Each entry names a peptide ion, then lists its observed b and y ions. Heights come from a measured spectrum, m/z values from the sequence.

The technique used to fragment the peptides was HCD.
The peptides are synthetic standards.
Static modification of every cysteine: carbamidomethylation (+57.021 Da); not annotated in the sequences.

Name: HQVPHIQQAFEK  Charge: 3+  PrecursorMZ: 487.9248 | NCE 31
(147.113, 340) y1
(266.125, 240) b2
(276.155, 120) y2
(300.156, 779) b5^2
(356.698, 130) b6^2
(365.193, 340) b3
(375.693, 20) y6^2
(420.727, 300) b7^2
(423.224, 120) y3
(432.235, 60) y7^2
(462.246, 140) b4
(484.757, 699) b8^2
(494.261, 150) y4
(500.764, 200) y8^2
(520.275, 999) b9^2
(549.291, 430) y9^2
(593.809, 190) b10^2
(598.825, 120) y10^2
(599.305, 480) b5
(622.320, 190) y5
(658.331, 150) b11^2
(662.854, 80) y11^2
(712.389, 110) b6
(750.378, 350) y6
(840.448, 50) b7
(863.462, 290) y7
(1000.521, 50) y8
(1039.543, 20) b9
(1097.574, 130) y9

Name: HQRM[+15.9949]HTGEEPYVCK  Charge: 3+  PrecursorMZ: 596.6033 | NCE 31
(136.075, 65) immonium Y
(147.113, 304) y1
(266.125, 87) b2
(307.143, 999) y2
(333.668, 65) y5^2
(353.664, 174) b5^2
(404.188, 87) b6^2
(406.212, 195) y3
(422.226, 43) b3
(432.698, 43) b7^2
(497.220, 130) b8^2
(561.741, 652) b9^2
(569.261, 456) b4
(610.267, 369) b10^2
(666.328, 391) y5
(683.792, 43) y11^2
(691.799, 999) b11^2
(706.320, 109) b5
(741.333, 434) b12^2
(761.842, 109) y12^2
(795.371, 109) y6
(821.348, 87) b13^2
(825.872, 174) y13^2
(924.413, 22) y7
(981.435, 195) y8
(993.432, 43) b8
(1082.482, 87) y9
(1122.474, 65) b9

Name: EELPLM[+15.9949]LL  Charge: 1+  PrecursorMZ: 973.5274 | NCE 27
(259.092, 40) b2
(372.177, 40) b3
(392.221, 170) y3
(469.229, 30) b4
(505.305, 20) y4
(582.313, 40) b5
(602.358, 999) y5
(715.442, 160) y6
(729.349, 160) b6
(842.433, 90) b7

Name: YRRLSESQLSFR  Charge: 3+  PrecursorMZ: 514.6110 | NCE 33
(175.119, 779) y1
(238.640, 230) b3^2
(261.655, 60) y4^2
(320.172, 40) b2
(322.187, 160) y2
(338.698, 70) b5^2
(403.219, 330) b6^2
(409.219, 979) y3
(446.735, 190) b7^2
(510.765, 669) b8^2
(522.303, 999) y4
(567.307, 320) b9^2
(610.823, 879) b10^2
(611.831, 230) y10^2
(650.362, 340) y5
(684.357, 380) b11^2
(737.394, 519) y6
(866.437, 110) y7
(953.469, 80) y8
(1066.553, 60) y9

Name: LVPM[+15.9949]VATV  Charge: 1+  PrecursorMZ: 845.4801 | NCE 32
(213.160, 30) b2
(219.134, 30) y2
(389.239, 20) y4
(457.248, 70) b4
(536.275, 20) y5
(556.316, 30) b5
(627.353, 30) b6
(633.328, 999) y6
(728.401, 30) b7

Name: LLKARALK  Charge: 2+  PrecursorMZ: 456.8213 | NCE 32
(147.113, 90) y1
(227.175, 80) b2
(260.197, 10) y2
(279.690, 20) y5^2
(327.227, 20) b6^2
(331.234, 10) y3
(343.737, 330) y6^2
(383.769, 10) b7^2
(400.279, 350) y7^2
(426.307, 20) b4
(487.335, 40) y4
(558.372, 509) y5
(582.409, 10) b5
(653.446, 60) b6
(686.467, 999) y6
(766.530, 80) b7
(799.551, 230) y7

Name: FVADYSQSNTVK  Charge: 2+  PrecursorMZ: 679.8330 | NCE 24
(147.113, 50) y1
(246.181, 20) y2
(247.144, 589) b2
(318.181, 110) b3
(347.229, 20) y3
(433.208, 100) b4
(461.272, 30) y4
(463.733, 30) y8^2
(548.304, 70) y5
(556.765, 50) y10^2
(596.271, 40) b5
(606.299, 30) y11^2
(676.362, 80) y6
(683.304, 20) b6
(763.394, 290) y7
(926.458, 220) y8
(1041.485, 280) y9
(1112.522, 999) y10
(1211.590, 30) y11

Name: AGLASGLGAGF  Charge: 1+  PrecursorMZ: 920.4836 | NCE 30
(166.086, 130) y1
(223.108, 440) y2
(242.150, 699) b3
(294.145, 190) y3
(313.187, 400) b4
(351.166, 420) y4
(400.219, 240) b5
(457.241, 999) b6
(464.250, 340) y5
(521.272, 350) y6
(570.325, 579) b7
(608.304, 410) y7
(627.346, 440) b8
(698.383, 280) b9
(755.405, 220) b10

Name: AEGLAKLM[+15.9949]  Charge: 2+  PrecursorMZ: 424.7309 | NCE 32
(166.053, 192) y1
(201.087, 788) b2
(258.108, 442) b3
(279.137, 442) y2
(371.193, 19) b4
(407.232, 577) y3
(478.269, 999) y4
(591.353, 135) y5
(648.375, 922) y6
(777.417, 38) y7

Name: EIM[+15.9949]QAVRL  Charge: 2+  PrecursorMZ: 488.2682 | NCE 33
(132.102, 40) y1
(243.134, 90) b2
(288.203, 450) y2
(367.205, 190) y6^2
(387.271, 450) y3
(390.169, 40) b3
(423.747, 20) y7^2
(458.309, 799) y4
(586.367, 999) y5
(589.265, 10) b5
(733.403, 559) y6

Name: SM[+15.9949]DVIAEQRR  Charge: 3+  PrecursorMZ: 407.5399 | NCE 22
(230.143, 50) y3^2
(235.075, 70) b2
(330.183, 30) y5^2
(350.102, 20) b3
(386.725, 120) y6^2
(436.259, 120) y7^2
(449.170, 10) b4
(493.773, 999) y8^2
(567.290, 90) y9^2

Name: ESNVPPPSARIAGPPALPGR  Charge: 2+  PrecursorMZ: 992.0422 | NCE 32
(175.119, 190) y1
(329.193, 280) y3
(331.125, 360) b3
(430.193, 120) b4
(442.277, 90) y4
(707.420, 120) y7
(728.923, 70) y15^2
(764.441, 110) y8
(777.449, 999) y16^2
(826.983, 120) y17^2
(835.478, 100) y9
(927.521, 450) y19^2
(948.562, 130) y10
(1553.891, 90) y16
(1654.891, 140) b17

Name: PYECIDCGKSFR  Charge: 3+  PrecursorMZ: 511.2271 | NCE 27
(175.119, 70) y1
(261.123, 220) b2
(269.161, 10) y4^2
(297.672, 20) y5^2
(322.187, 30) y2
(377.687, 420) y6^2
(390.166, 100) b3
(409.219, 190) y3
(435.200, 80) y7^2
(491.742, 100) y8^2
(537.314, 50) y4
(550.197, 90) b4
(571.758, 470) y9^2
(594.336, 150) y5
(636.279, 969) y10^2
(663.281, 30) b5
(717.811, 999) y11^2
(754.366, 160) y6
(778.308, 100) b6
(869.393, 230) y7
(982.477, 90) y8
(1142.508, 70) y9